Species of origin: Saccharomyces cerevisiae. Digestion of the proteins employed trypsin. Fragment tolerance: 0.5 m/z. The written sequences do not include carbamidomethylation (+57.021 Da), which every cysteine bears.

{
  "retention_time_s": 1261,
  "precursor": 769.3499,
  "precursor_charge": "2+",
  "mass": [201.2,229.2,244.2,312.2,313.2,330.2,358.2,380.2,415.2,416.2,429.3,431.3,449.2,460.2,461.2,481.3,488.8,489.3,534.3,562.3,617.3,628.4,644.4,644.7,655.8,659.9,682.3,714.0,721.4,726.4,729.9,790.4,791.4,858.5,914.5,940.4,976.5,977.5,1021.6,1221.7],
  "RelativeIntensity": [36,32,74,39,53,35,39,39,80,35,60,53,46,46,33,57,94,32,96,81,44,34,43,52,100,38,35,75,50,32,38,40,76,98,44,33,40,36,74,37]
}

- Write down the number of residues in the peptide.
  It has 13 residues.

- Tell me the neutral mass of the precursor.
  Result 1536.685 Da; calc: (m/z − 1.00728) × 2.

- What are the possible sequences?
  DLEGFWM[+15.9949]DVGQPK [firm]

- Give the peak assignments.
  201.2 a2
229.2 b2
244.2 y2
330.2 a3
358.2 b3
415.2 b4
429.3 y4
488.8 y8++
534.3 a5
562.3 b5
790.4 y7
976.5 y8

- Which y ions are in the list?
  y2, y4, y7 and y8.